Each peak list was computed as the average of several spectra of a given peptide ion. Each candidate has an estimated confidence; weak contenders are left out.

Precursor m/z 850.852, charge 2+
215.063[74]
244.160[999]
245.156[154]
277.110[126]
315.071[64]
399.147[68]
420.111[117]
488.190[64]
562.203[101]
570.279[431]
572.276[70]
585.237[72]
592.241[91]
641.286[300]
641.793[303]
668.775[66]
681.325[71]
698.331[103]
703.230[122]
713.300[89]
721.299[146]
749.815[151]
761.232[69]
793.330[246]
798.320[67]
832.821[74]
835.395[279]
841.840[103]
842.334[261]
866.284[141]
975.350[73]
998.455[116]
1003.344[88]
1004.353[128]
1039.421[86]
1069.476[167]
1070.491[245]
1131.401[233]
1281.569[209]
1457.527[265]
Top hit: DSGC(+57.02)PDAYHQPNDPK [99%]
Chemical formula: C70H101N21O27S
Matched intensity: 73%
Bonds covered: 10 of 14
Order not fixed by the main ion series: P5-D6, P11-D13, P14-K15
Interpreted peaks:
m/z 244.160: y2+
m/z 420.111: b4+
m/z 570.279: y5+
m/z 641.286: y11++
m/z 641.793: y11++ 13C
m/z 698.331: y6+
m/z 703.230: b7+
m/z 721.299: y12++
m/z 749.815: y13++
m/z 793.330: y14++
m/z 835.395: y7+
m/z 841.840: precursor-H2O++
m/z 842.334: precursor-NH3++
m/z 866.284: b8+
m/z 975.350: a9+
m/z 998.455: y8+
m/z 1003.344: b9+
m/z 1069.476: y9+
m/z 1131.401: b10+
m/z 1281.569: y11+
m/z 1457.527: b13+

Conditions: The biological material was derived from Zea mays. Method used for fragmentation: CID.